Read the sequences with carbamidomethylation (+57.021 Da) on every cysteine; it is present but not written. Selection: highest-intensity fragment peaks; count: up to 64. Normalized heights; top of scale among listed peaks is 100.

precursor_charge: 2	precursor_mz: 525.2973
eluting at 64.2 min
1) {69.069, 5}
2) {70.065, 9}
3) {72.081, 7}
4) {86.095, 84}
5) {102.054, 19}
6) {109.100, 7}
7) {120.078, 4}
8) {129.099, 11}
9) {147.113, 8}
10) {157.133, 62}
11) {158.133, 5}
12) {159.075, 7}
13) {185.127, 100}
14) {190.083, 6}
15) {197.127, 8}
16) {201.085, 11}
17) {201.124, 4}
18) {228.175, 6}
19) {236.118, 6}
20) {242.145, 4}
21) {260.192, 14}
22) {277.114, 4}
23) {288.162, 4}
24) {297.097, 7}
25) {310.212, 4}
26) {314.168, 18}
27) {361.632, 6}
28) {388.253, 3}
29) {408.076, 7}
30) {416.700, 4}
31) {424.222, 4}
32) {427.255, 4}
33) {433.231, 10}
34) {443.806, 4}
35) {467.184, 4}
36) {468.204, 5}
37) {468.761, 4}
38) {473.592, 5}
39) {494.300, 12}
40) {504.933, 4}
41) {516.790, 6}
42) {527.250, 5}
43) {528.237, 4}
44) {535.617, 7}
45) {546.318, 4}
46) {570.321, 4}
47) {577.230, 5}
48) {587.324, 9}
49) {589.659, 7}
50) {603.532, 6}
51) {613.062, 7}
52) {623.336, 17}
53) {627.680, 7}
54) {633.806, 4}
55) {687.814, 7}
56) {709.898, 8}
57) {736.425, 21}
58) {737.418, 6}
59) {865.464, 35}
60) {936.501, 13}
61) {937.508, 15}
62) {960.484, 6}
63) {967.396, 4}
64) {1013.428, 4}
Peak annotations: 147.113 = y1+ +K; 260.192 = y2+ +L; 494.300 = y4+ +SF; 623.336 = y5+ +E; 736.425 = y6+ +I; 865.464 = y7+ +E; 433.231 = y7++; 936.501 = y8+ +A; 468.761 = y8++; 185.127 = b2+ +LA; 314.168 = b3+ +E; 427.255 = b4+ +I; 157.133 = a2+; 516.790 = precursor-NH3++; 201.085 = int. AE; 86.095 = Imm-L/I; 102.054 = Imm-E; 120.078 = Imm-F; 937.508 = y8+ iso1
ID: LAEIESFLK - almost certain
Monoisotopic mass: 1048.5805 Da; Precursor error: -0.4 ppm; Intensity explained: 64%; Cleavages seen: 7 of 8; Precursor neutral mass: 1048.580 Da

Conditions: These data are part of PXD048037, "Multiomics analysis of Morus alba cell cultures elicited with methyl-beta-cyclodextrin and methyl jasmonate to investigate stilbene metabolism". The sample was taken from Morus alba. Conditions of this sample: material: suspension culture cells; extract: total protein, phenol extraction, tryptic digest. For digestion, trypsin was used. The instrument was 6550 iFunnel Q-TOF LC/MS, and the fragmentation method was CID.